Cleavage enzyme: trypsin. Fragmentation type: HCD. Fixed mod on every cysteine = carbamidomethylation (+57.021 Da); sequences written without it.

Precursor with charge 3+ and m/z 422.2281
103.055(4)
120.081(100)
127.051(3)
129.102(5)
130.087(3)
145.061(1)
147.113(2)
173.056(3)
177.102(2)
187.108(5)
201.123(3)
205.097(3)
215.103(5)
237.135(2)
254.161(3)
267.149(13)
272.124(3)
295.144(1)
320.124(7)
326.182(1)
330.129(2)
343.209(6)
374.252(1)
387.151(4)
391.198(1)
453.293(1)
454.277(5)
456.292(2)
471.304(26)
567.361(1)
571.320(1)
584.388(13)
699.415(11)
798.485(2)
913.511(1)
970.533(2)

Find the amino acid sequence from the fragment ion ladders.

The precursor's neutral mass is 1263.662 Da, given m/z 422.2281 and charge 3+.

y ions in order from the C-terminus, measured from water plus a proton (19.018):
y1 147.113: +128.095 = K
y3 374.252: +227.139 = tentatively A + R, or L/I + N, or Q + V, order unknown
y4 471.304: +97.052 = P
y5 584.388: +113.084 = L/I
y6 699.415: +115.027 = D
y7 798.485: +99.070 = V
y8 913.511: +115.026 = D
y9 970.533: +57.022 = G
Remaining mass between the last y ion and MH+: 294.14 = possibly F + F

Combined: (294.14 Da)GDVDLP(227.139 Da)K. These steps give only the mass of each gap. L = Leu or Ile.

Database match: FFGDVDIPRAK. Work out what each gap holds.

- FF: calculated 294.137, observed 294.14
- RA: calculated 227.138, observed 227.139
Calculated mass 1263.661 Da; observed 1263.662 Da.

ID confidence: secure, 99%
Fragment ions:
* 120.08 = imm. F
* 129.10 = y1-H2O+
* 130.09 = y1-NH3+
* 145.06 = internal-GD-CO
* 147.11 = y1+
* 173.06 = internal-GD
* 177.10 = internal-FG-CO
* 187.11 = internal-DV-CO
* 201.12 = y2-NH3+
* 205.10 = internal-FG
* 215.10 = internal-DV
* 254.16 = internal-PR
* 267.15 = a2+
* 272.12 = internal-GDV
* 295.14 = b2+
* 320.12 = internal-FGD
* 330.13 = internal-DVD
* 374.25 = y3+
* 387.15 = internal-GDVD
* 453.29 = y4-H2O+
* 454.28 = y4-NH3+
* 471.30 = y4+
* 567.36 = y5-NH3+
* 584.39 = y5+
* 699.42 = y6+
* 798.49 = y7+
* 913.51 = y8+
* 970.53 = y9+